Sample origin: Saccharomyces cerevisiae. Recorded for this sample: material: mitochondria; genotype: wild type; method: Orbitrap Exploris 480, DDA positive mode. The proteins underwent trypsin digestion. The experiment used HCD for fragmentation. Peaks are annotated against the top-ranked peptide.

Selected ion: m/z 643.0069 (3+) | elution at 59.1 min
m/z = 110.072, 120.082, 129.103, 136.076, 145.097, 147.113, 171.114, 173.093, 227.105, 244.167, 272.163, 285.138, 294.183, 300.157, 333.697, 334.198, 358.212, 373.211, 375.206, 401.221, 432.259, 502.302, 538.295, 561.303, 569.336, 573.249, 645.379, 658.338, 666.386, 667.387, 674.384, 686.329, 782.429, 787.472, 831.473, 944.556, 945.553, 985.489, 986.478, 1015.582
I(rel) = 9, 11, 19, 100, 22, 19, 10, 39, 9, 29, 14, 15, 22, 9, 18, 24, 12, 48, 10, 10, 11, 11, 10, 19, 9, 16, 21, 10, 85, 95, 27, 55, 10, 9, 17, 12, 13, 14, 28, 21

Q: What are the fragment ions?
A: 110.072 [imm(H)]; 120.082 [imm(F)]; 129.103 [y(1)-H2O]; 136.076 [imm(Y)]; 147.113 [y(1)]; 227.105 [PE internal]; 285.138 [b(2)]; 294.183 [PPV internal]; 300.157 [IAD internal]; 333.697 [y(6)^2+]; 373.211 [y(3)]; 569.336 [y(5)]; 573.249 [b(5)]; 658.338 [a(6)]; 666.386 [y(6)]; 686.329 [b(6)]; 985.489 [b(9)]

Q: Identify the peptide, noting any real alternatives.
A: FHSSNIIADYLPPVPEK [almost certain]